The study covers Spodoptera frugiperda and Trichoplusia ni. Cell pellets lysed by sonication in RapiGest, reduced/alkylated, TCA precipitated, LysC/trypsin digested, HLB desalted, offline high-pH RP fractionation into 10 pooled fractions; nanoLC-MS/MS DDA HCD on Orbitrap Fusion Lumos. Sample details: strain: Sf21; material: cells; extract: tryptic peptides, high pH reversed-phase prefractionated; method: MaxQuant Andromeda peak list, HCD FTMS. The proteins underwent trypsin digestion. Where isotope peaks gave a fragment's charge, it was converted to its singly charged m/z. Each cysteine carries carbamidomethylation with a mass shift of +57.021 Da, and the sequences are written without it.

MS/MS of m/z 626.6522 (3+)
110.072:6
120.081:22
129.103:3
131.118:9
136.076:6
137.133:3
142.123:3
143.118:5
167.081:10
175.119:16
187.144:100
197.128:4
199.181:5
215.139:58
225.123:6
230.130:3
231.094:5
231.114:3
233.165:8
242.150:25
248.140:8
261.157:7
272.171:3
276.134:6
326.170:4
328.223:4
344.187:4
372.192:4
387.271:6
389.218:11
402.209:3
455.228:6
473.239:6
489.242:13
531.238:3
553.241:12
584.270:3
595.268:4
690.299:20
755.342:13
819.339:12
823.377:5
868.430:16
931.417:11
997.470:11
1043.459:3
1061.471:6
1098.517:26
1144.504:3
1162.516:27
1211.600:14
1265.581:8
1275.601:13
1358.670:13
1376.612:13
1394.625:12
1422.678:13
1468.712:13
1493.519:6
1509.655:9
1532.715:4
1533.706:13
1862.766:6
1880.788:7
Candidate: TLIQFLTELEHSGM(+15.99)SR
Match probability: 99%
Calculated mass: 1876.9353 Da | Error: -0.3 ppm | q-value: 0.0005 | Precursor neutral mass: 1876.935 Da | Stretches of unproven order: T1-L2, E8-L9, S12-S15
Annotation:
110.072:6 = imm. H
120.081:22 = imm. F
129.103:3 = ?
131.118:9 = ?
136.076:6 = ?
137.133:3 = ?
142.123:3 = ?
143.118:5 = ?
167.081:10 = ?
175.119:16 = y1
187.144:100 = a2
197.128:4 = b2-H2O
199.181:5 = ?
215.139:58 = b2
225.123:6 = ?
230.130:3 = ?
231.094:5 = ?
231.114:3 = ?
233.165:8 = ?
242.150:25 = internal-IQ
248.140:8 = internal-QF-CO
261.157:7 = ?
272.171:3 = ?
276.134:6 = internal-QF
326.170:4 = ?
328.223:4 = b3
344.187:4 = ?
372.192:4 = ?
387.271:6 = ?
389.218:11 = internal-IQF
402.209:3 = y4-CH4SO
455.228:6 = ?
473.239:6 = ?
489.242:13 = y5-CH4SO
531.238:3 = y9^2
553.241:12 = y5
584.270:3 = ?
595.268:4 = ?
690.299:20 = y6
755.342:13 = y7-CH4SO
819.339:12 = y7
823.377:5 = ?
868.430:16 = y8-CH4SO
931.417:11 = ?
997.470:11 = y9-CH4SO
1043.459:3 = y9-H2O
1061.471:6 = y9
1098.517:26 = y10-CH4SO
1144.504:3 = y10-H2O
1162.516:27 = y10
1211.600:14 = y11-CH4SO
1265.581:8 = ?
1275.601:13 = y11
1358.670:13 = y12-CH4SO
1376.612:13 = ?
1394.625:12 = ?
1422.678:13 = y12
1468.712:13 = ?
1493.519:6 = ?
1509.655:9 = ?
1532.715:4 = y13-H2O
1533.706:13 = y13-NH3
1862.766:6 = ?
1880.788:7 = ?